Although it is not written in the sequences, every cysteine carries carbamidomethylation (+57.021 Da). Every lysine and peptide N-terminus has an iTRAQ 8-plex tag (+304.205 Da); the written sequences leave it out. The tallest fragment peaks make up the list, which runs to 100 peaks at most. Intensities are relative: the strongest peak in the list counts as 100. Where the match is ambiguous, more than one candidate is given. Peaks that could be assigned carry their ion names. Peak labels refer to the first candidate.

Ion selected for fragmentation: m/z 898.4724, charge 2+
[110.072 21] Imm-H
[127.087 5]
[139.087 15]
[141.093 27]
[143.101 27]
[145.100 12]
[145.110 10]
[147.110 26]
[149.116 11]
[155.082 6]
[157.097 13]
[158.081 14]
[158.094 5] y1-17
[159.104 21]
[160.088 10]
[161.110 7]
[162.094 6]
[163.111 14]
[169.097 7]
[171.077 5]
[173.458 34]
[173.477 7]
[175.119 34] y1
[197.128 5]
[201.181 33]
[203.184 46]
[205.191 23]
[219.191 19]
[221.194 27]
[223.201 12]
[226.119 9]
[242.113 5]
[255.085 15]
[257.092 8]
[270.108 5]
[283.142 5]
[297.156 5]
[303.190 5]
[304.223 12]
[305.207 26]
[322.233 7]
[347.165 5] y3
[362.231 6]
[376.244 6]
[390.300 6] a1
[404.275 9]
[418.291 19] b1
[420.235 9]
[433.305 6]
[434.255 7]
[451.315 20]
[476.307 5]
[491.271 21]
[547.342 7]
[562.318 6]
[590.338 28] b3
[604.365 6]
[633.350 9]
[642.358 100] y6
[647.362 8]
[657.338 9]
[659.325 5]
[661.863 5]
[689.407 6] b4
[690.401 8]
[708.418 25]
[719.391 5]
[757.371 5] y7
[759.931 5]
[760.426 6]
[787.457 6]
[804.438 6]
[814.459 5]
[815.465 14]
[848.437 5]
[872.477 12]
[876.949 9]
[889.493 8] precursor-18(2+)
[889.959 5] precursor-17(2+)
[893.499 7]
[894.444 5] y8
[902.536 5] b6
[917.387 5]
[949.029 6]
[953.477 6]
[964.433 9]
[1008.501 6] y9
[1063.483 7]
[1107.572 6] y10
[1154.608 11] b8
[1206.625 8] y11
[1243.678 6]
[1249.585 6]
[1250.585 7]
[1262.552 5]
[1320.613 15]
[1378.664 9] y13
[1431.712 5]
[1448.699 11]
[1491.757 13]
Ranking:
- IGDVVNHDPVVGDR, 0.90
PTMs: only the fixed ones; Theoretical neutral mass: 1794.9531 Da; Error: -12.7 ppm; Matched intensity: 24%; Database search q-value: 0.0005; Observed mass: 1794.930 Da

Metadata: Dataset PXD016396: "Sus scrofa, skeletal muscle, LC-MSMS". The sample was taken from Sus scrofa domesticus. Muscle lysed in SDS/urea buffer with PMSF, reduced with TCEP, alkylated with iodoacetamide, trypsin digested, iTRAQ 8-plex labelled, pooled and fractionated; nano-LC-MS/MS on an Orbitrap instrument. Digestion enzyme: trypsin. The spectra come from Orbitrap Fusion, and fragmentation was by HCD.